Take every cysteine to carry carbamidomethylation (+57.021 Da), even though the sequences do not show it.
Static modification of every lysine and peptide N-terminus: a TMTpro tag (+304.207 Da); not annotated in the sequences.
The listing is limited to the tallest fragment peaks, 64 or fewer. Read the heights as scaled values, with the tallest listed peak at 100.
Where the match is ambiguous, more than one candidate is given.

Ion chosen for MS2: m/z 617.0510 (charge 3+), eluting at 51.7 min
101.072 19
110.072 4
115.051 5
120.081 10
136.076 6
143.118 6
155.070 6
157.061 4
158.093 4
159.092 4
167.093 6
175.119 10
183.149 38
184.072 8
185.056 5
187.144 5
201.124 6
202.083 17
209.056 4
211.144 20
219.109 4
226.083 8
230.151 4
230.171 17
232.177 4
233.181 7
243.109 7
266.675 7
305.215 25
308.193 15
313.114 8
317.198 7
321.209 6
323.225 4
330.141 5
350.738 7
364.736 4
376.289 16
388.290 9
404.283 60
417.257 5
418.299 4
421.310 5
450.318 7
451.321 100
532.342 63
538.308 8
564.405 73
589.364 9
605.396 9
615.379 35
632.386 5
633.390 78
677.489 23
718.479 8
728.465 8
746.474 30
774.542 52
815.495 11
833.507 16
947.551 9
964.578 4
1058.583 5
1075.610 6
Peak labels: 451.32 y1, 564.41 y2, 677.49 y3, 774.54 y4, 404.28 b1, 532.34 b2, 633.39 b3, 746.47 b4, 833.51 b5, 947.55 b6, 1075.61 b7, 615.38 b3-18, 728.47 b4-18, 815.50 b5-18, 1058.58 b7-17, 376.29 a1, 605.40 a3, 718.48 a4, 183.15 int(PL-28), 184.07 int(SN-18), 201.12 int(LS), 202.08 int(SN), 211.14 int(PL), 243.11 int(NQ), 330.14 int(SNQ), 101.07 Q immonium, 305.22 cleaved tag
First choice: VQTLSNQPLLK
Confidence: 99%
Mods: only the fixed ones
Formula: C71[13C]14H147N17[15N]4O23
Intensity explained: 76%
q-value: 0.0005
Protein: Cell cycle and apoptosis regulator protein 2 (CCAR2, Q8N163)
Position in protein: 113-123

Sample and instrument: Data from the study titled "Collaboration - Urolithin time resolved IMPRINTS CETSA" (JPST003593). The sample was prepared from Homo sapiens. Conditions of this sample: strain: HEK293; material: cells; fraction: 18. Enzymatic digestion was performed using trypsin. Fragmentation was carried out by HCD, with Q Exactive as the instrument.